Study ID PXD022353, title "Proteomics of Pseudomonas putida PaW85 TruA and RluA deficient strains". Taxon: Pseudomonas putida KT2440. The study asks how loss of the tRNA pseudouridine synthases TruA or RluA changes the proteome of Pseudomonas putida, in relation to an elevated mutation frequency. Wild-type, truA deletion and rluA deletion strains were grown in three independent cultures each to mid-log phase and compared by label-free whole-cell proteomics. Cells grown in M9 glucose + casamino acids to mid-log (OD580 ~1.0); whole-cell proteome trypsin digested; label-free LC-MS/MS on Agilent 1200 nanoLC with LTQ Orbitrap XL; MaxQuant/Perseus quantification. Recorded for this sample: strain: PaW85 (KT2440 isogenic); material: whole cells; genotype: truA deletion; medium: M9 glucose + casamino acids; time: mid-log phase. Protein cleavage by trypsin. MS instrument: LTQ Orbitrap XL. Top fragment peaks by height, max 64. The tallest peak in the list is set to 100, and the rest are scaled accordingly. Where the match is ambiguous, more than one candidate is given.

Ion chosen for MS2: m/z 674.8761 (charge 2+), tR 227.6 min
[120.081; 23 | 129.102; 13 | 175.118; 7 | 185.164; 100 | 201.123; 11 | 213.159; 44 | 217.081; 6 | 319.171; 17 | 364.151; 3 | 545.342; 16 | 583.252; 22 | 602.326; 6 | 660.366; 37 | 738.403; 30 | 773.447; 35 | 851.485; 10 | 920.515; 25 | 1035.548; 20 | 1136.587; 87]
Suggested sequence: LVTDFIDLLGSR
Estimated confidence: 99%
PTMs: none | Monoisotopic mass: 1347.7398 Da | Intensity explained: 84% | Precursor neutral mass: 1347.738 Da | Order not fixed by the main ion series: L1-V2, G10-S11
Ions assigned: 175.12 y1 +R; 319.17 y3 +GS; 545.34 y5 +LL; 660.37 y6 +D; 773.45 y7 +I; 920.52 y8 +F; 1035.55 y9 +D; 1136.59 y10 +T; 213.16 b2 +LV; 185.16 a2; 201.12 int VT; 217.08 int TD; 364.15 int TDF; 120.08 imm. F